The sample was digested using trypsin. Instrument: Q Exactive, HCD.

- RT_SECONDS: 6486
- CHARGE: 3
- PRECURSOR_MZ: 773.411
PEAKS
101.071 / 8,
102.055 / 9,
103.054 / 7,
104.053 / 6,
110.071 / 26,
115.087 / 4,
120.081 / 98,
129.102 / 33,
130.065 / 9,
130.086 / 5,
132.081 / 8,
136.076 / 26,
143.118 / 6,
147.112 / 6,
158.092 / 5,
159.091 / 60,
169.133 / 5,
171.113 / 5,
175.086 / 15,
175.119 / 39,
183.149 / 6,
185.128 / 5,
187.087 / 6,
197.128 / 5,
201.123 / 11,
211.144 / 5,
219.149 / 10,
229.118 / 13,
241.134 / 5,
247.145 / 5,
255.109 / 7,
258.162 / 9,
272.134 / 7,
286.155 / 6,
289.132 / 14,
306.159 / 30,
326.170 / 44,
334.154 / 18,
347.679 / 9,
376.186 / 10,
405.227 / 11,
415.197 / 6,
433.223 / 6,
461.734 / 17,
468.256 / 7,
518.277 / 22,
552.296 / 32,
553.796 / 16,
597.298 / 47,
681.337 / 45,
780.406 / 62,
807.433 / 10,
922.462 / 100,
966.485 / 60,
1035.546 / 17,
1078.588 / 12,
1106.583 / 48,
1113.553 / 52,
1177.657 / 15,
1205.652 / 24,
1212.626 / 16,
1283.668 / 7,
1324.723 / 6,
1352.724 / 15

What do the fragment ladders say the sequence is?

The precursor's neutral mass is 2317.211 Da, given m/z 773.411 and charge 3+.

y ions: C-terminus first, starting mass water plus a proton (19.018):
y1 175.119: +156.101 = R
y2 306.159: +131.040 = M
y3 405.227: +99.068 = V
y4 552.296: +147.069 = F
y5 681.337: +129.041 = E
y6 780.406: +99.069 = V
y7 966.485: +186.079 = W
y8 1113.553: +147.068 = F
y9 1212.626: +99.073 = V
y10 1283.668: +71.042 = A
Spacing between the final y ion and MH+: 1034.55 = a stretch that the mass alone does not identify

b ions, from the N-terminus, starting at a proton (1.007):
b2 272.134: +271.127 = perhaps D + R (order unknown)
b4 468.256: +196.122 = perhaps P + V (order unknown)
b5 597.298: +129.042 = E
b7 807.433: +210.135 = perhaps L/I + P (order unknown)
b8 922.462: +115.029 = D
b9 1035.546: +113.084 = L/I
b10 1106.583: +71.037 = A
b11 1205.652: +99.069 = V
b12 1352.724: +147.072 = F

These steps get as far as <271.127><196.122>E<210.135>DLAVFWVEFVMR, leaving the gaps open. L = Leu or Ile.

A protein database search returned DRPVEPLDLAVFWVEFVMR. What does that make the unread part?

DR weighs 271.128, for the gap of 271.127.
PV weighs 196.121, for the gap of 196.122.
PL weighs 210.137, for the gap of 210.135.
Whole peptide: calculated 2317.193 Da, measured 2317.211.

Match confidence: 0.90
Interpreted peaks: y1 (175.119); y2 (306.159); y3 (405.227); y4 (552.296); y5 (681.337); y6 (780.406); y7 (966.485); y8 (1113.553); y9 (1212.626); y10 (1283.668); b2 (272.134); b4 (468.256); b5 (597.298); b6++ (347.679); b7 (807.433); b8 (922.462); b8++ (461.734); b9 (1035.546); b9++ (518.277); b10 (1106.583); b10++ (553.796); b11 (1205.652); b12 (1352.724); y1-NH3 (158.092); y2-NH3 (289.132); b2-NH3 (255.109); a10 (1078.588); a11 (1177.657); a12 (1324.723); internal AV-CO (143.118); internal PV-CO (169.133); internal AV (171.113); internal PL-CO (183.149); internal LA (185.128); internal PV (197.128); internal VE-CO (201.123); internal PL (211.144); internal VF-CO (219.149); internal VE (229.118); internal VF (247.145); internal WV-CO (258.162); internal WV (286.155); internal PVE (326.170); internal FW (334.154); internal VEF (376.186); internal WVE (415.197); internal VFW (433.223); immonium E (102.055); immonium M (104.053); immonium F (120.081); immonium W (159.091)